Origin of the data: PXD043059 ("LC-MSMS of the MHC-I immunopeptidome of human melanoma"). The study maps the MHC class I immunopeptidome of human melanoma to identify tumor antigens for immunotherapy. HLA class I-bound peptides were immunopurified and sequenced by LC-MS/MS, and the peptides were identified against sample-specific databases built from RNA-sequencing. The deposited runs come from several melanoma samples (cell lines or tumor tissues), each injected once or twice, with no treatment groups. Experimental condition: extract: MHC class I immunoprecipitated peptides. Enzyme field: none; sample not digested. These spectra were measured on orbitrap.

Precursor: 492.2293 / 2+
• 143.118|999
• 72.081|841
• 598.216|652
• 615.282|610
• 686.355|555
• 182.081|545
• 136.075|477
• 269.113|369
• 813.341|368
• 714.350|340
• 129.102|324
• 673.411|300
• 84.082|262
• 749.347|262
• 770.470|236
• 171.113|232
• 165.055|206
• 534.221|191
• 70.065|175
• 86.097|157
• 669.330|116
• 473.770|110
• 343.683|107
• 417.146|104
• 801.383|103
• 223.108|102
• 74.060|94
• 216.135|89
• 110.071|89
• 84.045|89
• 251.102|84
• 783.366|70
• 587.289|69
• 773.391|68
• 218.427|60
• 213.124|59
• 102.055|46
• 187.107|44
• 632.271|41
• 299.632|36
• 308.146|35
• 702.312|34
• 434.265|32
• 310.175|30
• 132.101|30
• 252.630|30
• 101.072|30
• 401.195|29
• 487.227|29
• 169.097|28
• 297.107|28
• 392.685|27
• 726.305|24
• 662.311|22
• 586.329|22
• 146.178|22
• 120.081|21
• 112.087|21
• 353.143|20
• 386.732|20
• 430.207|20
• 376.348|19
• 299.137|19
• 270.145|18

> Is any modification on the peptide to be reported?
Yes. Modification(s): oxidation on M7.

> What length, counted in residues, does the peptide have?
9 residues in total.

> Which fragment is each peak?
[(182.081, "y1"), (297.107, "y2"), (598.216, "y5"), (726.305, "y6"), (813.341, "y7"), (171.113, "b2"), (534.221, "y5-CH4SO"), (662.311, "y6-CH4SO"), (749.347, "y7-CH4SO"), (669.330, "b7-H2O"), (392.685, "b8-H2O^2"), (143.118, "a2"), (169.097, "internal VS-H2O"), (187.107, "internal VS"), (216.135, "internal SK"), (430.207, "internal KPGM(ox)"), (70.065, "immonium P"), (72.081, "immonium V"), (84.082, "immonium K-NH3"), (136.075, "immonium Y")]

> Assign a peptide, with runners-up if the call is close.
1. AVSKPGM(ox)DY	near certain